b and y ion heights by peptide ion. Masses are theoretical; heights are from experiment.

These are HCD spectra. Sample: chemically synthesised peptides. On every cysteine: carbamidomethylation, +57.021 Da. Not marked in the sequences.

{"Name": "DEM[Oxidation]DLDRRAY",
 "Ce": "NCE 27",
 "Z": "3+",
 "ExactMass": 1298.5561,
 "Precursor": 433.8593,
 "ms2": [
  {"MZ": 182.081, "h": 3, "ion": "y1"},
  {"MZ": 245.077, "h": 12, "ion": "b2"},
  {"MZ": 283.164, "h": 18, "ion": "y4²⁺"},
  {"MZ": 340.677, "h": 7, "ion": "y5²⁺"},
  {"MZ": 392.112, "h": 1, "ion": "b3"},
  {"MZ": 397.219, "h": 23, "ion": "y6²⁺"},
  {"MZ": 454.733, "h": 52, "ion": "y7²⁺"},
  {"MZ": 528.251, "h": 100, "ion": "y8²⁺"},
  {"MZ": 565.320, "h": 2, "ion": "y4"},
  {"MZ": 592.772, "h": 14, "ion": "y9²⁺"}
]}

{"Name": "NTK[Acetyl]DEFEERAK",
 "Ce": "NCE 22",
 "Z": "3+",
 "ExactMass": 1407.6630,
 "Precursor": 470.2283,
 "ms2": [
  {"MZ": 147.113, "h": 2, "ion": "y1"},
  {"MZ": 187.629, "h": 1, "ion": "y3²⁺"},
  {"MZ": 216.098, "h": 15, "ion": "b2"},
  {"MZ": 252.150, "h": 5, "ion": "y4²⁺"},
  {"MZ": 316.672, "h": 2, "ion": "y5²⁺"},
  {"MZ": 374.251, "h": 2, "ion": "y3"},
  {"MZ": 386.203, "h": 3, "ion": "b3"},
  {"MZ": 390.206, "h": 9, "ion": "y6²⁺"},
  {"MZ": 454.727, "h": 14, "ion": "y7²⁺"},
  {"MZ": 501.230, "h": 2, "ion": "b4"},
  {"MZ": 503.294, "h": 6, "ion": "y4"},
  {"MZ": 512.241, "h": 43, "ion": "y8²⁺"},
  {"MZ": 597.293, "h": 100, "ion": "y9²⁺"},
  {"MZ": 630.273, "h": 4, "ion": "b5"},
  {"MZ": 631.786, "h": 2, "ion": "b10²⁺"},
  {"MZ": 632.336, "h": 6, "ion": "y5"},
  {"MZ": 647.817, "h": 40, "ion": "y10²⁺"},
  {"MZ": 779.405, "h": 1, "ion": "y6"},
  {"MZ": 908.447, "h": 1, "ion": "y7"}
]}

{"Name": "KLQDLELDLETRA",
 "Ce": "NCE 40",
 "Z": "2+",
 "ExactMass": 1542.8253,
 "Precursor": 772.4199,
 "ms2": [
  {"MZ": 242.186, "h": 16, "ion": "b2"},
  {"MZ": 246.156, "h": 9, "ion": "y2"},
  {"MZ": 347.204, "h": 81, "ion": "y3"},
  {"MZ": 370.245, "h": 17, "ion": "b3"},
  {"MZ": 476.246, "h": 12, "ion": "y4"},
  {"MZ": 485.272, "h": 12, "ion": "b4"},
  {"MZ": 589.330, "h": 100, "ion": "y5"},
  {"MZ": 704.357, "h": 28, "ion": "y6"},
  {"MZ": 727.398, "h": 3, "ion": "b6"},
  {"MZ": 817.441, "h": 35, "ion": "y7"},
  {"MZ": 946.484, "h": 33, "ion": "y8"},
  {"MZ": 955.509, "h": 3, "ion": "b8"},
  {"MZ": 1059.568, "h": 41, "ion": "y9"},
  {"MZ": 1174.595, "h": 28, "ion": "y10"},
  {"MZ": 1302.654, "h": 14, "ion": "y11"},
  {"MZ": 1415.738, "h": 7, "ion": "y12"}
]}

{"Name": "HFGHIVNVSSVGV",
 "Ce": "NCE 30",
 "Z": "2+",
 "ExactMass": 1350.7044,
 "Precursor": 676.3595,
 "ms2": [
  {"MZ": 118.086, "h": 6, "ion": "y1"},
  {"MZ": 175.108, "h": 24, "ion": "y2"},
  {"MZ": 274.176, "h": 15, "ion": "y3"},
  {"MZ": 285.135, "h": 6, "ion": "b2"},
  {"MZ": 346.187, "h": 6, "ion": "b6²⁺"},
  {"MZ": 361.208, "h": 5, "ion": "y4"},
  {"MZ": 403.209, "h": 82, "ion": "b7²⁺"},
  {"MZ": 448.240, "h": 5, "ion": "y5"},
  {"MZ": 452.743, "h": 100, "ion": "b8²⁺"},
  {"MZ": 479.215, "h": 10, "ion": "b4"},
  {"MZ": 496.259, "h": 32, "ion": "b9²⁺"},
  {"MZ": 539.775, "h": 28, "ion": "b10²⁺"},
  {"MZ": 589.309, "h": 6, "ion": "b11²⁺"},
  {"MZ": 592.299, "h": 22, "ion": "b5"},
  {"MZ": 617.820, "h": 17, "ion": "b12²⁺"},
  {"MZ": 691.367, "h": 29, "ion": "b6"},
  {"MZ": 805.410, "h": 19, "ion": "b7"},
  {"MZ": 904.479, "h": 26, "ion": "b8"},
  {"MZ": 991.511, "h": 10, "ion": "b9"},
  {"MZ": 1078.543, "h": 18, "ion": "b10"}
]}

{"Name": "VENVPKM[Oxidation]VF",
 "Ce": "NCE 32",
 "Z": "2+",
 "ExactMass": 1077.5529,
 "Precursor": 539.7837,
 "ms2": [
  {"MZ": 166.086, "h": 27, "ion": "y1"},
  {"MZ": 229.118, "h": 56, "ion": "b2"},
  {"MZ": 265.155, "h": 6, "ion": "y2"},
  {"MZ": 319.173, "h": 2, "ion": "y5²⁺"},
  {"MZ": 343.161, "h": 57, "ion": "b3"},
  {"MZ": 407.710, "h": 2, "ion": "b7²⁺"},
  {"MZ": 412.190, "h": 13, "ion": "y3"},
  {"MZ": 442.230, "h": 11, "ion": "b4"},
  {"MZ": 539.282, "h": 3, "ion": "b5"},
  {"MZ": 540.285, "h": 9, "ion": "y4"},
  {"MZ": 637.338, "h": 100, "ion": "y5"},
  {"MZ": 667.377, "h": 6, "ion": "b6"},
  {"MZ": 736.406, "h": 9, "ion": "y6"},
  {"MZ": 814.413, "h": 17, "ion": "b7"},
  {"MZ": 850.449, "h": 15, "ion": "y7"},
  {"MZ": 913.481, "h": 8, "ion": "b8"},
  {"MZ": 979.492, "h": 4, "ion": "y8"}
]}

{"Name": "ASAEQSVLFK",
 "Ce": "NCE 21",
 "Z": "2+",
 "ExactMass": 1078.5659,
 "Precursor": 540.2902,
 "ms2": [
  {"MZ": 147.113, "h": 33, "ion": "y1"},
  {"MZ": 159.076, "h": 58, "ion": "b2"},
  {"MZ": 230.114, "h": 6, "ion": "b3"},
  {"MZ": 294.181, "h": 43, "ion": "y2"},
  {"MZ": 359.156, "h": 34, "ion": "b4"},
  {"MZ": 361.216, "h": 4, "ion": "y6²⁺"},
  {"MZ": 407.265, "h": 35, "ion": "y3"},
  {"MZ": 425.737, "h": 11, "ion": "y7²⁺"},
  {"MZ": 461.256, "h": 100, "ion": "y8²⁺"},
  {"MZ": 487.215, "h": 16, "ion": "b5"},
  {"MZ": 504.772, "h": 56, "ion": "y9²⁺"},
  {"MZ": 506.334, "h": 15, "ion": "y4"},
  {"MZ": 574.247, "h": 6, "ion": "b6"},
  {"MZ": 593.366, "h": 53, "ion": "y5"},
  {"MZ": 673.315, "h": 9, "ion": "b7"},
  {"MZ": 721.424, "h": 87, "ion": "y6"},
  {"MZ": 786.399, "h": 13, "ion": "b8"},
  {"MZ": 850.467, "h": 74, "ion": "y7"},
  {"MZ": 921.504, "h": 98, "ion": "y8"},
  {"MZ": 933.468, "h": 12, "ion": "b9"},
  {"MZ": 1008.536, "h": 11, "ion": "y9"}
]}

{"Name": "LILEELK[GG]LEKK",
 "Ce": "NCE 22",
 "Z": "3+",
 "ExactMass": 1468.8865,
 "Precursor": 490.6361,
 "ms2": [
  {"MZ": 227.175, "h": 11, "ion": "b2"},
  {"MZ": 275.208, "h": 1, "ion": "y2"},
  {"MZ": 501.303, "h": 2, "ion": "y7²⁺"},
  {"MZ": 565.824, "h": 6, "ion": "y8²⁺"},
  {"MZ": 622.366, "h": 100, "ion": "y9²⁺"},
  {"MZ": 678.909, "h": 14, "ion": "y10²⁺"}
]}

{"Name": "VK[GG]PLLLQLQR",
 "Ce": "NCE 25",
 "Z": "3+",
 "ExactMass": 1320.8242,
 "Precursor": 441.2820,
 "ms2": [
  {"MZ": 175.119, "h": 7, "ion": "y1"},
  {"MZ": 208.634, "h": 3, "ion": "y3²⁺"},
  {"MZ": 272.664, "h": 5, "ion": "y4²⁺"},
  {"MZ": 276.679, "h": 1, "ion": "b4²⁺"},
  {"MZ": 303.178, "h": 17, "ion": "y2"},
  {"MZ": 329.206, "h": 11, "ion": "y5²⁺"},
  {"MZ": 333.221, "h": 3, "ion": "b5²⁺"},
  {"MZ": 342.214, "h": 7, "ion": "b2"},
  {"MZ": 389.763, "h": 5, "ion": "b6²⁺"},
  {"MZ": 416.262, "h": 59, "ion": "y3"},
  {"MZ": 453.792, "h": 1, "ion": "b7²⁺"},
  {"MZ": 490.816, "h": 6, "ion": "y8²⁺"},
  {"MZ": 544.320, "h": 100, "ion": "y4"},
  {"MZ": 552.350, "h": 33, "ion": "b4"},
  {"MZ": 611.885, "h": 1, "ion": "y9²⁺"},
  {"MZ": 657.404, "h": 33, "ion": "y5"},
  {"MZ": 665.434, "h": 89, "ion": "b5"},
  {"MZ": 770.488, "h": 4, "ion": "y6"},
  {"MZ": 778.519, "h": 14, "ion": "b6"},
  {"MZ": 906.577, "h": 5, "ion": "b7"}
]}

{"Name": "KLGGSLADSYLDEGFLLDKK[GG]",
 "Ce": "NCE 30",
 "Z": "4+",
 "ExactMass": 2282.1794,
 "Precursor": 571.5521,
 "ms2": [
  {"MZ": 242.186, "h": 5, "ion": "b2"},
  {"MZ": 261.156, "h": 30, "ion": "y1"},
  {"MZ": 299.208, "h": 2, "ion": "b3"},
  {"MZ": 309.184, "h": 5, "ion": "y4²⁺"},
  {"MZ": 314.195, "h": 5, "ion": "b7²⁺"},
  {"MZ": 356.229, "h": 4, "ion": "b4"},
  {"MZ": 365.727, "h": 6, "ion": "y5²⁺"},
  {"MZ": 371.708, "h": 5, "ion": "b8²⁺"},
  {"MZ": 389.251, "h": 33, "ion": "y2"},
  {"MZ": 415.224, "h": 6, "ion": "b9²⁺"},
  {"MZ": 431.235, "h": 4, "ion": "y10³⁺"},
  {"MZ": 439.261, "h": 5, "ion": "y6²⁺"},
  {"MZ": 443.261, "h": 21, "ion": "b5"},
  {"MZ": 467.771, "h": 3, "ion": "y7²⁺"},
  {"MZ": 496.756, "h": 2, "ion": "b10²⁺"},
  {"MZ": 504.278, "h": 75, "ion": "y3"},
  {"MZ": 532.293, "h": 7, "ion": "y8²⁺"},
  {"MZ": 553.298, "h": 2, "ion": "b11²⁺"},
  {"MZ": 556.345, "h": 64, "ion": "b6"},
  {"MZ": 589.806, "h": 21, "ion": "y9²⁺"},
  {"MZ": 614.316, "h": 2, "ion": "y15³⁺"},
  {"MZ": 617.362, "h": 100, "ion": "y4"},
  {"MZ": 627.382, "h": 32, "ion": "b7"},
  {"MZ": 646.348, "h": 30, "ion": "y10²⁺"},
  {"MZ": 675.333, "h": 9, "ion": "b13²⁺"},
  {"MZ": 703.844, "h": 2, "ion": "b14²⁺"},
  {"MZ": 727.880, "h": 10, "ion": "y11²⁺"},
  {"MZ": 730.446, "h": 70, "ion": "y5"},
  {"MZ": 742.409, "h": 37, "ion": "b8"},
  {"MZ": 771.396, "h": 3, "ion": "y12²⁺"},
  {"MZ": 828.909, "h": 5, "ion": "y13²⁺"},
  {"MZ": 829.441, "h": 56, "ion": "b9"},
  {"MZ": 864.428, "h": 4, "ion": "y14²⁺"},
  {"MZ": 877.514, "h": 16, "ion": "y6"},
  {"MZ": 934.536, "h": 33, "ion": "y7"},
  {"MZ": 992.505, "h": 33, "ion": "b10"},
  {"MZ": 1063.578, "h": 8, "ion": "y8"},
  {"MZ": 1105.589, "h": 4, "ion": "b11"},
  {"MZ": 1178.605, "h": 15, "ion": "y9"},
  {"MZ": 1291.689, "h": 2, "ion": "y10"},
  {"MZ": 1406.680, "h": 2, "ion": "b14"}
]}

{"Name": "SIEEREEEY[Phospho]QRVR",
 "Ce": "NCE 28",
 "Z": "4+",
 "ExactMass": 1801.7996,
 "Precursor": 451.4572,
 "ms2": [
  {"MZ": 175.119, "h": 3, "ion": "y1"},
  {"MZ": 201.123, "h": 5, "ion": "b2"},
  {"MZ": 401.192, "h": 3, "ion": "y5²⁺"},
  {"MZ": 448.873, "h": 3, "ion": "y9³⁺"},
  {"MZ": 465.713, "h": 3, "ion": "y6²⁺"},
  {"MZ": 491.888, "h": 13, "ion": "y10³⁺"},
  {"MZ": 530.235, "h": 1, "ion": "y7²⁺"},
  {"MZ": 534.902, "h": 100, "ion": "y11³⁺"},
  {"MZ": 572.596, "h": 12, "ion": "y12³⁺"},
  {"MZ": 594.756, "h": 1, "ion": "y8²⁺"}
]}

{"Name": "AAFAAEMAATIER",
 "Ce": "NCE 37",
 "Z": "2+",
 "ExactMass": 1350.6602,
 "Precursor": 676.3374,
 "ms2": [
  {"MZ": 143.081, "h": 14, "ion": "b2"},
  {"MZ": 175.119, "h": 29, "ion": "y1"},
  {"MZ": 290.150, "h": 63, "ion": "b3"},
  {"MZ": 304.162, "h": 5, "ion": "y2"},
  {"MZ": 361.187, "h": 10, "ion": "b4"},
  {"MZ": 417.246, "h": 4, "ion": "y3"},
  {"MZ": 432.224, "h": 2, "ion": "b5"},
  {"MZ": 518.293, "h": 8, "ion": "y4"},
  {"MZ": 561.267, "h": 2, "ion": "b6"},
  {"MZ": 589.330, "h": 19, "ion": "y5"},
  {"MZ": 660.367, "h": 32, "ion": "y6"},
  {"MZ": 791.408, "h": 49, "ion": "y7"},
  {"MZ": 920.451, "h": 44, "ion": "y8"},
  {"MZ": 991.488, "h": 100, "ion": "y9"},
  {"MZ": 1062.525, "h": 39, "ion": "y10"},
  {"MZ": 1209.593, "h": 8, "ion": "y11"}
]}

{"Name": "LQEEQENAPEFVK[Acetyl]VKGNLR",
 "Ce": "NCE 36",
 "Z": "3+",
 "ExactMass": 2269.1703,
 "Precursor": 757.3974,
 "ms2": [
  {"MZ": 175.119, "h": 15, "ion": "y1"},
  {"MZ": 242.150, "h": 51, "ion": "b2"},
  {"MZ": 294.185, "h": 2, "ion": "y5²⁺"},
  {"MZ": 371.193, "h": 13, "ion": "b3"},
  {"MZ": 402.246, "h": 3, "ion": "y3"},
  {"MZ": 428.772, "h": 9, "ion": "y7²⁺"},
  {"MZ": 459.267, "h": 43, "ion": "y4"},
  {"MZ": 478.306, "h": 3, "ion": "y8²⁺"},
  {"MZ": 500.235, "h": 4, "ion": "b4"},
  {"MZ": 551.840, "h": 16, "ion": "y9²⁺"},
  {"MZ": 587.362, "h": 42, "ion": "y5"},
  {"MZ": 616.362, "h": 7, "ion": "y10²⁺"},
  {"MZ": 664.888, "h": 67, "ion": "y11²⁺"},
  {"MZ": 686.431, "h": 46, "ion": "y6"},
  {"MZ": 700.406, "h": 13, "ion": "y12²⁺"},
  {"MZ": 757.428, "h": 26, "ion": "y13²⁺"},
  {"MZ": 856.536, "h": 55, "ion": "y7"},
  {"MZ": 955.605, "h": 35, "ion": "y8"},
  {"MZ": 1102.673, "h": 27, "ion": "y9"},
  {"MZ": 1231.716, "h": 17, "ion": "y10"},
  {"MZ": 1328.769, "h": 100, "ion": "y11"},
  {"MZ": 1399.806, "h": 15, "ion": "y12"},
  {"MZ": 1513.849, "h": 10, "ion": "y13"}
]}

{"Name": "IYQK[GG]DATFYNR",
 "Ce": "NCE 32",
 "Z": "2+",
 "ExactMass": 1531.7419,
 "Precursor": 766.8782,
 "ms2": [
  {"MZ": 175.119, "h": 10, "ion": "y1"},
  {"MZ": 277.155, "h": 16, "ion": "b2"},
  {"MZ": 289.162, "h": 14, "ion": "y2"},
  {"MZ": 405.213, "h": 8, "ion": "b3"},
  {"MZ": 452.225, "h": 19, "ion": "y3"},
  {"MZ": 564.775, "h": 6, "ion": "y8²⁺"},
  {"MZ": 599.294, "h": 29, "ion": "y4"},
  {"MZ": 628.805, "h": 6, "ion": "y9²⁺"},
  {"MZ": 647.351, "h": 3, "ion": "b4"},
  {"MZ": 700.341, "h": 32, "ion": "y5"},
  {"MZ": 710.336, "h": 14, "ion": "y10²⁺"},
  {"MZ": 771.378, "h": 49, "ion": "y6"},
  {"MZ": 886.405, "h": 100, "ion": "y7"},
  {"MZ": 1128.543, "h": 76, "ion": "y8"},
  {"MZ": 1256.602, "h": 39, "ion": "y9"},
  {"MZ": 1419.665, "h": 7, "ion": "y10"}
]}

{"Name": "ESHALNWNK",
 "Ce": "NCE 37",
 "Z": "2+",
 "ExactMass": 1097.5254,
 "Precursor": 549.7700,
 "ms2": [
  {"MZ": 147.113, "h": 65, "ion": "y1"},
  {"MZ": 217.082, "h": 3, "ion": "b2"},
  {"MZ": 261.156, "h": 92, "ion": "y2"},
  {"MZ": 354.141, "h": 100, "ion": "b3"},
  {"MZ": 425.178, "h": 97, "ion": "b4"},
  {"MZ": 441.733, "h": 46, "ion": "y7²⁺"},
  {"MZ": 447.235, "h": 41, "ion": "y3"},
  {"MZ": 485.249, "h": 21, "ion": "y8²⁺"},
  {"MZ": 538.262, "h": 46, "ion": "b5"},
  {"MZ": 561.278, "h": 35, "ion": "y4"},
  {"MZ": 652.305, "h": 49, "ion": "b6"},
  {"MZ": 674.362, "h": 41, "ion": "y5"},
  {"MZ": 745.399, "h": 68, "ion": "y6"},
  {"MZ": 838.384, "h": 10, "ion": "b7"},
  {"MZ": 882.458, "h": 10, "ion": "y7"}
]}